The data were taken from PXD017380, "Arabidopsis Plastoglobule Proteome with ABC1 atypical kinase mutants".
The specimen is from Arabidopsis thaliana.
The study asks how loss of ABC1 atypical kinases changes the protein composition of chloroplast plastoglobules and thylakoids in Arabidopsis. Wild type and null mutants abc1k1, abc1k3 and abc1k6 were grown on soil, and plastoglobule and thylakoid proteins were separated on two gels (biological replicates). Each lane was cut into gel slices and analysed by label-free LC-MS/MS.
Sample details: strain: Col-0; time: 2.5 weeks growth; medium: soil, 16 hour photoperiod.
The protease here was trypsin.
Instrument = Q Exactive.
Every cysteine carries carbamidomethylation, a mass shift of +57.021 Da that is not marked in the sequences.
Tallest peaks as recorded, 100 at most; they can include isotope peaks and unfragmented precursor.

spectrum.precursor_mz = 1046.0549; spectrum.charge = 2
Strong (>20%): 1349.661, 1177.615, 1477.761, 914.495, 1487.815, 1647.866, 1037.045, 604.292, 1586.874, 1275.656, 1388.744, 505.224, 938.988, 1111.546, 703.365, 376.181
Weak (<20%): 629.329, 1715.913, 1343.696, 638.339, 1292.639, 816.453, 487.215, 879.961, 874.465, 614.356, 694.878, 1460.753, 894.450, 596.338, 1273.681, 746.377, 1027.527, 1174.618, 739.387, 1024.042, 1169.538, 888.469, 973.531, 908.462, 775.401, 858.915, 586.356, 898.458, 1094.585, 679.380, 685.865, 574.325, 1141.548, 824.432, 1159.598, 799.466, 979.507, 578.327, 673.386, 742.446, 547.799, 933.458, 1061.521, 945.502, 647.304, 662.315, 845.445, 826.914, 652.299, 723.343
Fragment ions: 1349.661 -> y12 | 1177.615 -> y10 | 1477.761 -> y13 | 914.495 -> b9 | 1487.815 -> b14 | 1647.866 -> y15 | 1037.045 -> parent-H2O++ | 604.292 -> y5 | 1586.874 -> b15 | 1275.656 -> b12 | 1388.744 -> b13 | 505.224 -> y4 | 938.988 -> y17++ | 703.365 -> y6 | 376.181 -> y3 | 629.329 -> b12-H2O++ | 1715.913 -> b16 | 638.339 -> b12++ | 1292.639 -> y11 | 816.453 -> y7 | 487.215 -> y4-H2O | 879.961 -> y16-NH3++ | 614.356 -> b6 | 694.878 -> b13++ | 1460.753 -> y13-NH3 | 596.338 -> b6-H2O | 739.387 -> y13++ | 888.469 -> y16++ | 586.356 -> a6 | 1094.585 -> b11-H2O | 685.865 -> b13-H2O++ | 574.325 -> int PTYLV | 824.432 -> y15++ | 1159.598 -> y10-H2O | 799.466 -> b8 | 979.507 -> y8 | 742.446 -> b7 | 547.799 -> b11-H2O++
Candidates:
1. TLTQGLKGDPTYLVVENDK - 0.99
Formula: C92H151N23O32
Error: +2.7 ppm
Explained intensity: 83%
Observed mass: 2090.095 Da